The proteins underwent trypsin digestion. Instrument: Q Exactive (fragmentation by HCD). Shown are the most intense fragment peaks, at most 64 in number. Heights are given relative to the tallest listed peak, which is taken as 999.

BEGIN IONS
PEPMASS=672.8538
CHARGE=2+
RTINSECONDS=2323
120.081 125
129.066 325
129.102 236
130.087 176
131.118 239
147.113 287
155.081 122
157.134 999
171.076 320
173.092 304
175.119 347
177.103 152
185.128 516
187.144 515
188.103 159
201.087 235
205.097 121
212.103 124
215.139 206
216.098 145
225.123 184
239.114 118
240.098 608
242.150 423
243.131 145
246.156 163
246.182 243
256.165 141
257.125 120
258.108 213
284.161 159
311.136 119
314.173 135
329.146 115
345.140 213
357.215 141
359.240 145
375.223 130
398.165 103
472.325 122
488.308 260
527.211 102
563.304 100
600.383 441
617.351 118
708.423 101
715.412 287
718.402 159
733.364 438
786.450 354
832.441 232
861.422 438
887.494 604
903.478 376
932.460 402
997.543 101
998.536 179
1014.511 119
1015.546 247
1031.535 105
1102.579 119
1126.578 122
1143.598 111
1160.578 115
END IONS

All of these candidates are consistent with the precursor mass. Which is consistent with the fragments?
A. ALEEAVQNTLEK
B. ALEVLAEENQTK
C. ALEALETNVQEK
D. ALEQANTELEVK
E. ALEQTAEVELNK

ALEQANTELEVK, candidate D.

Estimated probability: 99%
Matched peaks: y1-H2O = 129.102; y1-NH3 = 130.087; y1 = 147.113; a2 = 157.134; b2 = 185.128; y2 = 246.182; int(EQA-H2O) = 311.136; b3 = 314.173; int(EQA) = 329.146; int(NTE) = 345.140; y3-H2O = 357.215; y3 = 375.223; y4 = 488.308; y5 = 617.351; y6 = 718.402; y7 = 832.441; y8 = 903.478; y9-NH3 = 1014.511; y9 = 1031.535; y10 = 1160.578